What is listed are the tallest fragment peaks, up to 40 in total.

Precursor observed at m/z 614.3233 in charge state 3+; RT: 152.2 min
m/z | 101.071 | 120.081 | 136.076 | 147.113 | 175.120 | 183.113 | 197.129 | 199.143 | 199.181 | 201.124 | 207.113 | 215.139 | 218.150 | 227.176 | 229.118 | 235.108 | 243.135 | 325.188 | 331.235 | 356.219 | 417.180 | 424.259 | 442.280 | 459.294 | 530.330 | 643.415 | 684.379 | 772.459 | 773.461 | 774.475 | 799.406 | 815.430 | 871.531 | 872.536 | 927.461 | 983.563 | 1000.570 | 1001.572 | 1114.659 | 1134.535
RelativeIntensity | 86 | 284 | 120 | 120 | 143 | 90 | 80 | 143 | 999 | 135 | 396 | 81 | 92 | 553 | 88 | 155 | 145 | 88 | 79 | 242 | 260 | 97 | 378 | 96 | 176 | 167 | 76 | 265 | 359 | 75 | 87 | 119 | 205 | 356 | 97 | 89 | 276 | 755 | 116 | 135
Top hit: NPLVYLDVGADNQPLGR, probability 0.90
Formula: C81H129N23O26
Monoisotopic mass: 1839.9479 Da
Precursor error: +0.1 ppm
Share of listed intensity explained: 16%
Bond coverage: 8 of 16
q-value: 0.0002
Neutral mass: 1839.948 Da
Order not fixed by the main ion series: N1-L3, Y5-D7, G9-A10, N12-Q13, P14-G16
Identified fragments: immonium Q 101.071, immonium Y 136.076, y1+ 175.120, b3+ 325.188, b4+ 424.259, y4+ 442.280, y6+ 684.379, y7+ 799.406, b7+ 815.430, y9+ 927.461
Probably mixed in: LLEVELAQLAK (2+, m/z 613.87): y1+ 147.113, y2+ 218.150, b2+ 227.176, y3+ 331.235, b3+ 356.219, y4+ 459.294, y5+ 530.330, y6+ 643.415, y7+ 772.459, y8+ 871.531, y9+ 1000.570

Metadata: Sample details: organism: Gallus gallus; fraction: high-pH fraction 7. Proteins were subjected to digestion with trypsin. Measured on Q Exactive (HCD).